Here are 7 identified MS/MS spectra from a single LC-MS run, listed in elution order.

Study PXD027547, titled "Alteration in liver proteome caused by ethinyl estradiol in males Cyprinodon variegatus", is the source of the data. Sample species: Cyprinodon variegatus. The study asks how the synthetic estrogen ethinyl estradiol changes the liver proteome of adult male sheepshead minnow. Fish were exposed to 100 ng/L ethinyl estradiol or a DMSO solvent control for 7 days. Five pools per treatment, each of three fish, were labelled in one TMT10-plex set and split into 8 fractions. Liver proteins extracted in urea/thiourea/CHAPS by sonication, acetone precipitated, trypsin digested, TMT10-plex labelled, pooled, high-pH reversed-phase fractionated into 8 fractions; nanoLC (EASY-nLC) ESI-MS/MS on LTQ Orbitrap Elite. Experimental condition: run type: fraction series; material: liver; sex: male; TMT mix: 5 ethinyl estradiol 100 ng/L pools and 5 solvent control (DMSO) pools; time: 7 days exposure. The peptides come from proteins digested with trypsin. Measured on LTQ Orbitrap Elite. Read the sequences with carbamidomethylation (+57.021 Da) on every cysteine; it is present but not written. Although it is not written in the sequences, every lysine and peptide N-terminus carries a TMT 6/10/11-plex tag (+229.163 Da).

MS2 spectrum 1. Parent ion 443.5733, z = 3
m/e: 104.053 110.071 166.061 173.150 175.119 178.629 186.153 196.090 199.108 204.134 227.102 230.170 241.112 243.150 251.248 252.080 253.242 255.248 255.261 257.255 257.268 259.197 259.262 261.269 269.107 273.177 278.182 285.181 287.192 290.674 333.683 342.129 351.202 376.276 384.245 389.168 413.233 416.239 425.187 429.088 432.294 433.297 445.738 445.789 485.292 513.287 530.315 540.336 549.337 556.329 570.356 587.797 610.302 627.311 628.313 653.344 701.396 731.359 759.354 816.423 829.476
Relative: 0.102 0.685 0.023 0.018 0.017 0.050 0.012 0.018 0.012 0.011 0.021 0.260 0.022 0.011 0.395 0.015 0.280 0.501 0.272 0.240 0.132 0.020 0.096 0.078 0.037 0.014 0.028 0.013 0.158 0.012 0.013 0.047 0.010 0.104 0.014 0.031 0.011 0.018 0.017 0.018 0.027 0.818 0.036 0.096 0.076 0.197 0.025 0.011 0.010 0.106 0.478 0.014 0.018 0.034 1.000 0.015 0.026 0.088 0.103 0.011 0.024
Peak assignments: 376.276 = y1 +K | 433.297 = y2 +G | 570.356 = y3 +H | 701.396 = y4 +M | 351.202 = y4(2+) | 816.423 = y5 +D | 287.192 = b1 +G | 384.245 = b2 +P | 513.287 = b3 +E | 628.313 = b4 +D | 759.354 = b5 +M | 610.302 = b4-H2O | 259.197 = a1 | 485.292 = a3 | 731.359 = a5 | 199.108 = int. PE-CO | 227.102 = int. PE | 241.112 = int. MH-CO | 269.107 = int. MH | 342.129 = int. PED | 104.053 = immonium M | 110.071 = immonium H | 230.170 = intact tag
Suggested sequence: GPEDMHGK
How sure: 99%
Next best: none close

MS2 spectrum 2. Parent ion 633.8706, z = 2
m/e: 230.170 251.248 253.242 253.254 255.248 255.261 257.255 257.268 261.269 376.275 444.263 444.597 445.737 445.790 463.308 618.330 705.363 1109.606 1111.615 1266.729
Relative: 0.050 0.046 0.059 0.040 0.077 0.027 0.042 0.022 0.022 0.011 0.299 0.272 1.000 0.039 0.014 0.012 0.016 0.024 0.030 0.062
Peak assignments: 376.275 = y1 +K | 463.308 = y2 +S | 618.330 = b4 | 705.363 = b5 +S | 1266.729 = precursor | 230.170 = intact tag
Suggested sequence: TSAESVSK
How sure: 90%
Next best: none close

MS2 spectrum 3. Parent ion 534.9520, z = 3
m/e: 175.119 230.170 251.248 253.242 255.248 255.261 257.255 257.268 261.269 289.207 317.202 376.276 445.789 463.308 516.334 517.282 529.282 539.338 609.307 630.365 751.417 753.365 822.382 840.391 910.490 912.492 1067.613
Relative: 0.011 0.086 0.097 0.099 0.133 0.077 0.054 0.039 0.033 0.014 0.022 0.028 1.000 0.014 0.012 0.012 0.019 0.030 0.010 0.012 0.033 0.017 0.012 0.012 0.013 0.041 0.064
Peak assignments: 376.276 = y1 +K | 463.308 = y2 +S | 609.307 = b3 +YES | 753.365 = b5 +SG | 840.391 = b6 +S | 516.334 = y3-H2O | 822.382 = b6-H2O | 529.282 = precursor-NH3(3+) | 230.170 = intact tag
Suggested sequence: YESSGSASAASK
How sure: 90%
Next best: none close

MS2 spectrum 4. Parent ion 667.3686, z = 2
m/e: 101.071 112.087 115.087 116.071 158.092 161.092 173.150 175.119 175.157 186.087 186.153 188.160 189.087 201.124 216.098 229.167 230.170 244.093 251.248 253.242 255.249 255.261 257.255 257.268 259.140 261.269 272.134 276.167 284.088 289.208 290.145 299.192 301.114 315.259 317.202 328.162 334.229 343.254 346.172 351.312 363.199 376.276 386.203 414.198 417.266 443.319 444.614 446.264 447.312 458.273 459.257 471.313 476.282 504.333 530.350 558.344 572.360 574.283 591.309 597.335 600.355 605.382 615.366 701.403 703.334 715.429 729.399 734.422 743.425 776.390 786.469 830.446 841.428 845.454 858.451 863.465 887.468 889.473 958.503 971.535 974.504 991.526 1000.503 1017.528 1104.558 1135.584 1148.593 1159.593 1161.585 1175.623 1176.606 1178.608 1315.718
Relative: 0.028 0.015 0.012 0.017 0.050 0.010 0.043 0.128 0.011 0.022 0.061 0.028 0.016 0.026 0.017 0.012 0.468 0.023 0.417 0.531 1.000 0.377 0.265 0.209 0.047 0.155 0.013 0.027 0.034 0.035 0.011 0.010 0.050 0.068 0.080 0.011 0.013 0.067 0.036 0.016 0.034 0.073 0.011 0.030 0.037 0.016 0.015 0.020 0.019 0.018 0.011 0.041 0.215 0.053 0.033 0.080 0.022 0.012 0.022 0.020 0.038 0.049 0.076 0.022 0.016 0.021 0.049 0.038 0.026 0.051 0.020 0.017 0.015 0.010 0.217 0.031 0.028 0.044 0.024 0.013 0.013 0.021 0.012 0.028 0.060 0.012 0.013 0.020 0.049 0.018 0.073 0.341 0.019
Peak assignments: 175.119 = y1 +R | 276.167 = y2 +T | 363.199 = y3 +S | 476.282 = y4 +I | 591.309 = y5 +D | 776.390 = y7 +GQ | 889.473 = y8 +L | 1017.528 = y9 +Q | 317.202 = b1 +S | 558.344 = b3 +QL | 615.366 = b4 +G | 743.425 = b5 +Q | 858.451 = b6 +D | 971.535 = b7 +I | 158.092 = y1-NH3 | 259.140 = y2-NH3 | 346.172 = y3-NH3 | 458.273 = y4-H2O | 459.257 = y4-NH3 | 574.283 = y5-NH3 | 1000.503 = y9-NH3 | 841.428 = b6-NH3 | 289.208 = a1 | 417.266 = a2 | 530.350 = a3 | 715.429 = a5 | 301.114 = int. GQD | 414.198 = int. LGQD | 101.071 = immonium Q | 112.087 = immonium R-NH3 | 230.170 = intact tag
Suggested sequence: SQLGQDISTR
How sure: 99%
Next best: none close
Another precursor seems to contribute: LQEETGAK/2 at m/z 667.39, with 376.276 = y1 | 447.312 = y2 | 471.313 = b2 | 504.333 = y3 | 600.355 = b3 | 605.382 = y4 | 729.399 = b4 | 734.422 = y5 | 830.446 = b5 | 863.465 = y6 | 887.468 = b6 | 958.503 = b7 | 991.526 = y7

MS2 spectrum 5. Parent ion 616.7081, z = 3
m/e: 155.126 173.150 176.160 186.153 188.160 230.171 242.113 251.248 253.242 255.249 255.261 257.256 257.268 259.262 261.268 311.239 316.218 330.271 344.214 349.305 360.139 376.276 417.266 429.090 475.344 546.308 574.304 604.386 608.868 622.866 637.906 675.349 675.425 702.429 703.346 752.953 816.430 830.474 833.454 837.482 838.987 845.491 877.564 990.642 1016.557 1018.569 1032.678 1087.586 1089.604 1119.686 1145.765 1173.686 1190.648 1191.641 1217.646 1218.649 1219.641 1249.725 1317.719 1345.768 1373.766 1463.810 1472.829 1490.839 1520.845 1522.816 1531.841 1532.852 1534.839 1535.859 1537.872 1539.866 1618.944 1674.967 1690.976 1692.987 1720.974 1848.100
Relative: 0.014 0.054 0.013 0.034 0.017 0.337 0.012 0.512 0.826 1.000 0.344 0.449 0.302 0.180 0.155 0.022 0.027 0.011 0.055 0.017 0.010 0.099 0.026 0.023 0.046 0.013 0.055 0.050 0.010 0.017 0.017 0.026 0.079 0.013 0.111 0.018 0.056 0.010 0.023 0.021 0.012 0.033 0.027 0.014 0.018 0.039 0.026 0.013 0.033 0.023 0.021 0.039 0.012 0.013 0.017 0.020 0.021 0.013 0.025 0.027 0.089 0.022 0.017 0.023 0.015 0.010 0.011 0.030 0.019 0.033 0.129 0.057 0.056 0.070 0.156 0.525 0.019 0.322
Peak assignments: 376.276 = y1 +K | 475.344 = y2 +V | 604.386 = y3 +E | 675.425 = y4 +A | 1032.678 = y5 +K | 1145.765 = y6 +L | 637.906 = y7(2+) +E | 702.429 = y8(2+) +E | 752.953 = y9(2+) +T | 344.214 = b1 +N | 574.304 = b3 +TE | 703.346 = b4 +E | 816.430 = b5 +L | 1173.686 = b6 +K | 622.866 = b7(2+) +A | 1373.766 = b8 +E | 1472.829 = b9 +V | 316.218 = a1 | 417.266 = a2 | 546.308 = a3 | 675.349 = a4 | 1345.768 = a8 | 1848.100 = precursor | 230.171 = intact tag
Suggested sequence: NTEELKAEVK
How sure: 90%
Next best: none close

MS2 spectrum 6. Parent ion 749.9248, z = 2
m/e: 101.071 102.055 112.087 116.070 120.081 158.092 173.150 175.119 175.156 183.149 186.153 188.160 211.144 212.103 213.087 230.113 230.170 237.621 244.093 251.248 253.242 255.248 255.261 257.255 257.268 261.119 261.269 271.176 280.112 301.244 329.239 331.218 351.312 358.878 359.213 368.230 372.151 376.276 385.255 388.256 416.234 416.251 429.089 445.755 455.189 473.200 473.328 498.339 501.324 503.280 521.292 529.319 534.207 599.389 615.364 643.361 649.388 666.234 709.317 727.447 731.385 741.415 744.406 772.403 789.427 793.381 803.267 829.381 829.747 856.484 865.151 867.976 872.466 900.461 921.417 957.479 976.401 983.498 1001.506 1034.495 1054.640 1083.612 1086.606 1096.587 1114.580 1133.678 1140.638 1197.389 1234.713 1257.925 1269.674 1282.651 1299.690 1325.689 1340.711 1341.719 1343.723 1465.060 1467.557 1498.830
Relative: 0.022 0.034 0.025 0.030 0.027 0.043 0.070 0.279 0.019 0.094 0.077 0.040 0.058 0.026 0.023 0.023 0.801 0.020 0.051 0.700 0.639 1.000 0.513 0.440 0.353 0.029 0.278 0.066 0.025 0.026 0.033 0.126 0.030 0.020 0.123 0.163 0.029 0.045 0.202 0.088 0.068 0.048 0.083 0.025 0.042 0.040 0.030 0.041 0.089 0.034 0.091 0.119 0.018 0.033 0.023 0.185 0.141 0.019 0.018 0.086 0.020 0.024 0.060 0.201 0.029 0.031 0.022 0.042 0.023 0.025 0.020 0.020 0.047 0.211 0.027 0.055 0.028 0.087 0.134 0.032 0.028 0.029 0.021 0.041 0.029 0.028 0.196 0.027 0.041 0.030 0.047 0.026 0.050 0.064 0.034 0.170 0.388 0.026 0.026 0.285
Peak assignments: 175.119 = y1 +R | 385.255 = y3 +PL | 498.339 = y4 +I | 599.389 = y5 +T | 727.447 = y6 +Q | 856.484 = y7 +E | 1083.612 = y9 +IN | 1140.638 = y10 +G | 359.213 = b1 +E | 416.234 = b2 +G | 529.319 = b3 +I | 643.361 = b4 +N | 772.403 = b5 +E | 900.461 = b6 +Q | 1001.506 = b7 +T | 158.092 = y1-NH3 | 271.176 = y2-NH3 | 368.230 = y3-NH3 | 983.498 = b7-H2O | 1096.587 = b8-H2O | 331.218 = a1 | 501.324 = a3 | 615.364 = a4 | 744.406 = a5 | 872.466 = a6 | 741.415 = precursor-NH3(2+) | 372.151 = int. NEQ | 473.200 = int. NEQT | 101.071 = immonium Q | 102.055 = immonium E | 112.087 = immonium R-NH3 | 230.170 = intact tag
Suggested sequence: EGINEQTIPLR
How sure: 99%
Next best: none close

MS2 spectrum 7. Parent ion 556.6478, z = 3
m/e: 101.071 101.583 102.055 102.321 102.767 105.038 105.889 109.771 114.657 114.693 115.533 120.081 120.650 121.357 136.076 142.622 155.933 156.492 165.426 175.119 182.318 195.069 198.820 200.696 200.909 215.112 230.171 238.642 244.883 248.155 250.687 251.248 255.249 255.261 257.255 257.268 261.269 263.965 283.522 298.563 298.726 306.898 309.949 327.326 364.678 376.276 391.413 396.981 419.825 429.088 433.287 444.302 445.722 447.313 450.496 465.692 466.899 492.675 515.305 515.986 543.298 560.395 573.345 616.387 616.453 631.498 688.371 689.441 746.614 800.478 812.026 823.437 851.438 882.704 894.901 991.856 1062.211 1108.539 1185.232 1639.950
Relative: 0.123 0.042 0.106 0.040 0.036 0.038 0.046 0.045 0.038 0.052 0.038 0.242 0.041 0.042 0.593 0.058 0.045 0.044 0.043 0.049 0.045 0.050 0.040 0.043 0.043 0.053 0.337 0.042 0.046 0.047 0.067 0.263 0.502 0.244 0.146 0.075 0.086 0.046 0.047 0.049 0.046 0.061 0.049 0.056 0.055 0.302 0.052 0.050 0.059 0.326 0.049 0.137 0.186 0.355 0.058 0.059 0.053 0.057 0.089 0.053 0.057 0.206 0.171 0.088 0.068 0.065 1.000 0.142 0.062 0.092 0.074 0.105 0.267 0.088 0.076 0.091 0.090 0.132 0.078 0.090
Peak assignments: 376.276 = y1 +K | 447.313 = y2 +A | 560.395 = y3 +L | 689.441 = y4 +E | 444.302 = b2 +TL | 573.345 = b3 +E | 688.371 = b4 +D | 851.438 = b5 +Y | 1108.539 = b7 +QE | 800.478 = y5-NH3 | 823.437 = a5 | 101.071 = immonium Q | 102.055 = immonium E | 136.076 = immonium Y | 230.171 = intact tag
Suggested sequence: TLEDYQELAK
How sure: 99%
Next best: none close